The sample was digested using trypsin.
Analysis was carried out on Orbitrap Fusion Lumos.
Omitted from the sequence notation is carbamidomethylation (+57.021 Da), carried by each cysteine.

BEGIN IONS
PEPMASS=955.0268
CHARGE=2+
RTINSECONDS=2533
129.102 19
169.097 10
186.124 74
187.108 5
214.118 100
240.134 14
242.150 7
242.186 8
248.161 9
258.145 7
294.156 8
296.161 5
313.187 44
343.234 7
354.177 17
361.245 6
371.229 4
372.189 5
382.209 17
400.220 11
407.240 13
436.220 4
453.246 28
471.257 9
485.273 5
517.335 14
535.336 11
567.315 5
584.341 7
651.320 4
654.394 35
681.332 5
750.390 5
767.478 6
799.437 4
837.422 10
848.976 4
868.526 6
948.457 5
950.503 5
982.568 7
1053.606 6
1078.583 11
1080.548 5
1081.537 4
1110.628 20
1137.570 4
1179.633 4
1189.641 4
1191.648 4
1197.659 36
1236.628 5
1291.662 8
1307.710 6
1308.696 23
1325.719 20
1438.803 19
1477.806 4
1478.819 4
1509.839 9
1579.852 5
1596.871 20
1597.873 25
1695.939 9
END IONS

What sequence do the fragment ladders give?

The 2+ precursor at m/z 955.0268 corresponds to a neutral mass of 1908.039 Da.

y series, read from the C-terminus, starting from water plus a proton (19.018):
y2 248.161: +229.143 = a gap, perhaps K + T
y3 361.245: +113.084 = L/I
y ion 517.335: +156.090 = a gap, perhaps R, or G + V
y ion 654.394: +137.059 = H
y ion 767.478: +113.084 = L/I
y ion 868.526: +101.048 = T
y ion 982.568: +114.042 = N
y ion 1053.606: +71.038 = A
y ion 1110.628: +57.022 = G
y ion 1197.659: +87.031 = S
y ion 1325.719: +128.060 = Q
y ion 1438.803: +113.084 = L/I
y ion 1509.839: +71.036 = A
y ion 1596.871: +87.032 = S
y ion 1695.939: +99.068 = V
The gap from the last y ion to the whole peptide (MH+) is 213.11, which corresponds to a gap, perhaps G + R, or N + V

Take a proton (1.007) as the start and read the b series from the N-terminus:
b2 214.118: +213.111 = a gap, perhaps G + R, or N + V
b3 313.187: +99.069 = V
b4 400.220: +87.033 = S
b5 471.257: +71.037 = A
b6 584.341: +113.084 = L/I
b8 799.437: +215.096 = a gap, perhaps N + T, or Q + S

What the steps support is [gap 213.111]VSALQSGANTLH[gap 156.090]L[gap 229.143]; they leave the rest open. Any L could be I.

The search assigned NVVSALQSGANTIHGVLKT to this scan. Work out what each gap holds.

Gap 213.111 -> NV (213.111)
Gap 156.090 -> GV (156.090)
Gap 229.143 -> KT (229.143)
The peptide's calculated mass is 1908.043 Da.

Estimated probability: 0.99
Peak labels: 169.097 (int(VS-H2O)); 186.124 (a2); 187.108 (int(VS)); 214.118 (b2); 240.134 (int(VSA-H2O)); 242.150 (int(LQ)); 242.186 (int(LK)); 248.161 (y2); 258.145 (int(VSA)); 294.156 (int(HGV)); 296.161 (b3-NH3); 313.187 (b3); 343.234 (y3-H2O); 361.245 (y3); 371.229 (int(VSAL)); 382.209 (b4-H2O); 400.220 (b4); 407.240 (int(IHGV)); 453.246 (b5-H2O); 471.257 (b5); 517.335 (y5); 567.315 (b6-NH3); 584.341 (b6); 654.394 (y6); 767.478 (y7); 799.437 (b8); 868.526 (y8); 982.568 (y9); 1053.606 (y10); 1110.628 (y11); 1197.659 (y12); 1307.710 (y13-H2O); 1308.696 (y13-NH3); 1325.719 (y13); 1438.803 (y14); 1509.839 (y15); 1579.852 (y16-NH3); 1596.871 (y16); 1597.873 (y16 13C); 1695.939 (y17)